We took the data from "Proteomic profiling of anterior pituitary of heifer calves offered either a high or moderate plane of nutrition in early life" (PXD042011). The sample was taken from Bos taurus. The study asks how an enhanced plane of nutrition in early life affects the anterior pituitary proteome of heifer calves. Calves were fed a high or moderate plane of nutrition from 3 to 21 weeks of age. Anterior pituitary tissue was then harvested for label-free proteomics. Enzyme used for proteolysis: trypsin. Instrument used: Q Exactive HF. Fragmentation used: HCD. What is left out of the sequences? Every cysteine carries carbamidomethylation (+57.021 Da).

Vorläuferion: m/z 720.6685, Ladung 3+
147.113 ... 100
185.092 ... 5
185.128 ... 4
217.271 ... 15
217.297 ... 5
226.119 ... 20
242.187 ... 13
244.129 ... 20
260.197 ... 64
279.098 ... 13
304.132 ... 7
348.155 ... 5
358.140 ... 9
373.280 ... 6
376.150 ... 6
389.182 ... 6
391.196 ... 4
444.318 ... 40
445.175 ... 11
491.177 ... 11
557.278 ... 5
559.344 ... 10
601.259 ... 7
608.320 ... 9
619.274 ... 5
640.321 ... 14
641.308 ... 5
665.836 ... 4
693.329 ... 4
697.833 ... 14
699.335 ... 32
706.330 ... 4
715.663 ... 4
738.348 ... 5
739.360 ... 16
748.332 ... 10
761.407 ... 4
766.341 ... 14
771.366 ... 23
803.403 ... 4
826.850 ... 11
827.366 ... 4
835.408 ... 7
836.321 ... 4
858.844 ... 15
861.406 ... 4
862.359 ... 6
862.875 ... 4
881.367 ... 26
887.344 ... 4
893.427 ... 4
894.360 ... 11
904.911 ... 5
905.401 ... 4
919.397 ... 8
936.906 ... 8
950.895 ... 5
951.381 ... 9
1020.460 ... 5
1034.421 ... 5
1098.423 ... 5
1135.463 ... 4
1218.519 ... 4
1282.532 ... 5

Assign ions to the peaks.
147.113 is y1, 185.092 is a2, 185.128 is int. AL, 242.187 is y2-H2O, 244.129 is int. DK, 260.197 is y2, 279.098 is int. YD, 348.155 is a3, 358.140 is b3-H2O, 373.280 is y3, 376.150 is b3, 391.196 is int. DKF, 444.318 is y4, 491.177 is b4, 559.344 is y5, 601.259 is b5-H2O, 608.320 is y11-CH4SO++, 619.274 is b5, 640.321 is y11++, 665.836 is y12-CH4SO++, 697.833 is y12++, 699.335 is parent-CH4SO+++, 738.348 is a6, 748.332 is b6-H2O, 761.407 is y7, 766.341 is b6, 771.366 is y13++, 835.408 is y14++, 858.844 is b14++, 881.367 is b7, 894.360 is b15++

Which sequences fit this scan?
(pyro)-QTYDKFDTNM(ox)RSDDALLK, confident

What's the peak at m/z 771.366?
The peak at m/z 771.366 is y13++: the last 13 residues (FDTNMRSDDALLK), charge 2+.